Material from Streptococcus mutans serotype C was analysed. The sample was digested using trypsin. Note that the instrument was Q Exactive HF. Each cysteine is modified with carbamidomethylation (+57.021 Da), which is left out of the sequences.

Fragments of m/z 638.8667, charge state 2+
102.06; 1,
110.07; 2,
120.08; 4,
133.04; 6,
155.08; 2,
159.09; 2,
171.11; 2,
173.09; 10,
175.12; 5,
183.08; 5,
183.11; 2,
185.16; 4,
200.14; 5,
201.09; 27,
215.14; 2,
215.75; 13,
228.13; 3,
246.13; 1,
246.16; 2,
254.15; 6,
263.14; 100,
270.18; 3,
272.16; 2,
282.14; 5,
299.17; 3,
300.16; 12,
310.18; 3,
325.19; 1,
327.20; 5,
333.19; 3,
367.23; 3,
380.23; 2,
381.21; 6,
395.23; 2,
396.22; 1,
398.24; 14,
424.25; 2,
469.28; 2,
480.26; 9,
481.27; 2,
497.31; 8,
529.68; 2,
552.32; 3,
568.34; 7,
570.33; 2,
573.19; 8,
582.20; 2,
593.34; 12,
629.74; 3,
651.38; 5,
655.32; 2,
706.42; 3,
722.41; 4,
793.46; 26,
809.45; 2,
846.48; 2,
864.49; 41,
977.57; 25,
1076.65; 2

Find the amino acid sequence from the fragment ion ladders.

The precursor is at m/z 638.8667, its charge is 2+, and its neutral mass is 1275.719 Da.

Starting from water plus a proton (19.018), the y series reads from the C-terminus:
y1 175.12: +156.10 = R
y2 246.16: +71.04 = A
y3 333.19: +87.03 = S
y4 480.26: +147.07 = F
y5 593.34: +113.08 = L/I
y6 706.42: +113.08 = L/I
y7 793.46: +87.04 = S
y8 864.49: +71.03 = A
y9 977.57: +113.08 = L/I
y10 1076.65: +99.08 = V
Last y ion to whole peptide (MH+): 200.08 = a gap that fits A + E (order open)

For the b series, read from the N-terminus and start from a proton (1.007):
b2 201.09: +200.08 = a gap that fits A + E (order open)
b3 300.16: +99.07 = V

So far the sequence reads {200.08}VLASLLFSAR, with masses in place of the unread parts. L stands for leucine or isoleucine, which have the same mass.

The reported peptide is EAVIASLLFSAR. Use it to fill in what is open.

200.08: EA, 200.080 by calculation
The peptide's calculated mass is 1275.719 Da.

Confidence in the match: 0.99
Fragment annotation: 102.06 -> a1, 120.08 -> imm(F), 171.11 -> internal-AV, 173.09 -> a2, 175.12 -> y1, 183.08 -> b2-H2O, 201.09 -> b2, 246.16 -> y2, 272.16 -> a3, 282.14 -> b3-H2O, 300.16 -> b3, 333.19 -> y3, 395.23 -> b4-H2O, 480.26 -> y4, 593.34 -> y5, 706.42 -> y6, 793.46 -> y7, 846.48 -> y8-H2O, 864.49 -> y8, 977.57 -> y9, 1076.65 -> y10